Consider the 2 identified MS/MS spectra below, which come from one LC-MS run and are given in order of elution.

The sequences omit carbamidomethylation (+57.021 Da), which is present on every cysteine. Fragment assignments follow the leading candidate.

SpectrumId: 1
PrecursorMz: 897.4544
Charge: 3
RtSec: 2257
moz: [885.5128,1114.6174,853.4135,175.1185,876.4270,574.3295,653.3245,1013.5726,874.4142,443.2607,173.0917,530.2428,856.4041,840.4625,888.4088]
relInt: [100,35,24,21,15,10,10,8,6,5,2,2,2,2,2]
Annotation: y1+ +R = 175.1185; y6+ = 574.3295; y9+ +PTI = 885.5128; y9++ = 443.2607; y10+ +Q = 1013.5726; y11+ +T = 1114.6174; b2+ +AT = 173.0917; b5+ +EDI = 530.2428; b8+ +SKQ[Deamidated] = 874.4142; b8-H2O+ = 856.4041
Match: ATEDISKQ[Deamidated]PSSTGSSVTQPTISGALAR - 85%
Mass error: +0.3 ppm
Explained intensity: 78%
Bond coverage: 8 of 26
Order not shown by the fragments: A1-T2, E3-I5, S6-Q8, P9-V16, P19-I21, S22-A26

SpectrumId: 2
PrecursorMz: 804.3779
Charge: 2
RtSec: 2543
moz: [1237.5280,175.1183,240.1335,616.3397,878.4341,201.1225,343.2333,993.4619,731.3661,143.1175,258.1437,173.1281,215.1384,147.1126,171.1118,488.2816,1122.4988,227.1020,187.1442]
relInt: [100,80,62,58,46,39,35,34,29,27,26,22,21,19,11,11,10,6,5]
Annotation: y1+ +R = 175.1183; y4+ +ALE = 488.2816; y5+ +Q = 616.3397; y6+ +N[Deamidated] = 731.3661; y7+ +F = 878.4341; y8+ +D = 993.4619; y9+ +E = 1122.4988; y10+ +N[Deamidated] = 1237.5280; b2+ +VT = 201.1225; b3+ +G = 258.1437; b3-H2O+ = 240.1335; a2+ = 173.1281; int(GI-CO) = 143.1175; int(GI) = 171.1118
Match: VTGIN[Deamidated]EDFN[Deamidated]QALER - 95% or VTGIN[Deamidated]EDFNQ[Deamidated]ALER - 5%
Mass error: -3.9 ppm
Explained intensity: 87%
Bond coverage: 10 of 13
Order not shown by the fragments: V1-T2, A11-E13

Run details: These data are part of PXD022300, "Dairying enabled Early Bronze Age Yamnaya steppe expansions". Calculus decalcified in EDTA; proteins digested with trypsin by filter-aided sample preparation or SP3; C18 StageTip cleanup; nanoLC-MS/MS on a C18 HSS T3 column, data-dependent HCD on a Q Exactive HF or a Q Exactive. Conditions of this sample: organism: Homo sapiens; material: dental calculus (ancient). The digesting enzyme was trypsin. Instrument: Q Exactive HF.